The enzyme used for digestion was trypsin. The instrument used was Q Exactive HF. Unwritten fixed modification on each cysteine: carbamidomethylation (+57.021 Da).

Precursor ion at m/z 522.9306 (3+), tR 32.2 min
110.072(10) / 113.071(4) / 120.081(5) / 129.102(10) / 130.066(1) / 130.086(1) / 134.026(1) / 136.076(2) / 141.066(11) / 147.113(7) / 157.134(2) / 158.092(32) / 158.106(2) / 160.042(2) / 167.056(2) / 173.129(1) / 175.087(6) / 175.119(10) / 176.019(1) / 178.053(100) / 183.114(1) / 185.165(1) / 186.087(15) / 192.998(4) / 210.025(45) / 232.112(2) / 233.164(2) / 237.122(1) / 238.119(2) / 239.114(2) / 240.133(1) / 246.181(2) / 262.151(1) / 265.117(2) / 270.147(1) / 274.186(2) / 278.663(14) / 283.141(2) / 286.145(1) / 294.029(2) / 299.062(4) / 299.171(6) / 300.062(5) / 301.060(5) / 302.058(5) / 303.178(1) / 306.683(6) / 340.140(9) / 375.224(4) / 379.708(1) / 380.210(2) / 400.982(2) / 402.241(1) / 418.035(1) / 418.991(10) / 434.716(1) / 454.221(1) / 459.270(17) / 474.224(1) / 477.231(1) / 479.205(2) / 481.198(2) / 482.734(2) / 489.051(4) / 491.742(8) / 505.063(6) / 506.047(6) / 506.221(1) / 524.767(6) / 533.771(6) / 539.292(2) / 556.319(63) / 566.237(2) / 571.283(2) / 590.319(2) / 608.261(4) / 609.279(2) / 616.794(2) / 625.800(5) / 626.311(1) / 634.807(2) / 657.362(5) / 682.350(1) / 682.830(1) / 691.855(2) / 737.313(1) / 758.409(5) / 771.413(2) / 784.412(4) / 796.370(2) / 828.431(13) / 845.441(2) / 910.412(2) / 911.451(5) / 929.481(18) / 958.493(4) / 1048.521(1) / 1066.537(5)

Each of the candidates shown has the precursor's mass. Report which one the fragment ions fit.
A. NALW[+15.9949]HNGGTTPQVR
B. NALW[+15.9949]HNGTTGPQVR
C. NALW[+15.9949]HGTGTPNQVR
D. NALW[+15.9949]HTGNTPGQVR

The answer is NALW[+15.9949]HTGNTPGQVR, option D. The number of matched b and y ions is 11 for A, 15 for B, 11 for C and 17 for D.

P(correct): 0.90
Explained peaks:
Imm-H 110.072
a2+ 158.092
y1+ 175.119
b2+ 186.087
int. HT 239.114
y5-NH3++ 270.147
y2+ 274.186
y5++ 278.663
int. PGQ 283.141
b3+ 299.171
int. W[+15.9949]H 340.140
y3+ 402.241
y4+ 459.270
y10-H2O++ 524.767
y10++ 533.771
y5-NH3+ 539.292
y5+ 556.319
y11-H2O++ 625.800
y11++ 634.807
y6+ 657.362
y12-H2O++ 682.350
y12-NH3++ 682.830
y7+ 771.413
b7+ 796.370
y8+ 828.431
b8+ 910.412
y9+ 929.481
y10-H2O+ 1048.521
y10+ 1066.537